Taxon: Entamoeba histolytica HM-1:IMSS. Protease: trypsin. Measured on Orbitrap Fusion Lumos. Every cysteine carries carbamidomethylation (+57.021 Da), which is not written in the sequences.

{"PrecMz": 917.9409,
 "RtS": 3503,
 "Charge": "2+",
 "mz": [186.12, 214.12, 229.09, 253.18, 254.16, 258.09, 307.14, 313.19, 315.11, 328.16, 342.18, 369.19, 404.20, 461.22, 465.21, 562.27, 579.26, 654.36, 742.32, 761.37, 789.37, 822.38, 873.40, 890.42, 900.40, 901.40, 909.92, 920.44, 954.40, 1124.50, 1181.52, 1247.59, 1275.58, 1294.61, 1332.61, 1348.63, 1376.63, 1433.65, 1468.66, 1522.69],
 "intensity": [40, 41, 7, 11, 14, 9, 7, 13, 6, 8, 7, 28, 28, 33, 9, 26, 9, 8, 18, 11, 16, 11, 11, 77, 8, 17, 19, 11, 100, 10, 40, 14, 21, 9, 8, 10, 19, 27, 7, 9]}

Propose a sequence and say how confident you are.
1. NVVNNLGGIPDYNCSAK | 0.99

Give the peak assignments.
186.12 -> a(2); 214.12 -> b(2); 313.19 -> b(3); 328.16 -> internal VNN; 342.18 -> internal NNL; 465.21 -> y(4); 579.26 -> y(5); 654.36 -> b(6); 742.32 -> y(6); 954.40 -> y(8); 1124.50 -> y(10); 1181.52 -> y(11); 1294.61 -> y(12); 1522.69 -> y(14)

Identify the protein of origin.
Rab family GTPase (EHI_153690, A0A8U0WNZ6), residues 140 to 156.

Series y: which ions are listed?
y4, y5, y6, y8, y10, y11, y12 and y14.

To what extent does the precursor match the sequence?
Error -0.4 ppm vs. calculated m/z 917.9412.

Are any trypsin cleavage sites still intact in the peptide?
The peptide contains none.